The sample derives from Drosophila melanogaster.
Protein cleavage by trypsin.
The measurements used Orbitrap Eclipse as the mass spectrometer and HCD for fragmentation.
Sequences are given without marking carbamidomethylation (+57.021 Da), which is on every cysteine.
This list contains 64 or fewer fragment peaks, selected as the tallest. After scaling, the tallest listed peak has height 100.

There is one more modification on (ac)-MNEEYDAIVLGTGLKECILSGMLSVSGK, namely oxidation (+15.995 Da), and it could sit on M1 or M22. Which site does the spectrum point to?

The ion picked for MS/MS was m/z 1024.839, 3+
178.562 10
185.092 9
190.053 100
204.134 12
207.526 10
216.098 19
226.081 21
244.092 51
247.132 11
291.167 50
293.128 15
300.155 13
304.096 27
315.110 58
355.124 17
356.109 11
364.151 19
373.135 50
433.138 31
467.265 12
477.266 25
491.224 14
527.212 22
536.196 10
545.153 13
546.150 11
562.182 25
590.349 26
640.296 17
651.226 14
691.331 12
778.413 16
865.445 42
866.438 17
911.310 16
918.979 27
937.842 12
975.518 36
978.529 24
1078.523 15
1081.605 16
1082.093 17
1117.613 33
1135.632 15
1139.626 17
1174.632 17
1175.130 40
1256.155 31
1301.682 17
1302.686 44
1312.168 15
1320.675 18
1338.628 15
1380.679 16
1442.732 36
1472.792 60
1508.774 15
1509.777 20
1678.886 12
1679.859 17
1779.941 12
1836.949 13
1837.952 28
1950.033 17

Site: M1. Peptide: (ac)-M(ox)NEEYDAIVLGTGLKECILSGMLSVSGK. The ions b1 at 190.053, y9 at 865.445 and y19^2 at 975.518 fit M1 and not M22.

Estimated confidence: almost certain
Explained peaks:
mz,ion
190.053,b1
244.092,internal NE
373.135,internal NEE
291.167,y3
865.445,y9
1175.130,y23^2 M+1
975.518,y19^2
433.138,b3
1256.155,y24^2
304.096,b2
918.979,y18^2
590.349,y6
477.266,y5
562.182,b4
978.529,y10
226.081,internal NE-18
1509.777,y14 M+1
216.098,internal GTG
1320.675,y25^2
1950.033,y19
355.124,internal NEE-18
1174.632,y23^2
778.413,y8
1380.679,y13
911.310,b7
1081.605,y21^2
1508.774,y14
1312.168,y25-17^2
300.155,internal DAI
545.153,b4-17
1836.949,y18
204.134,y2
1678.886,y16
1779.941,y17
536.196,internal NEEY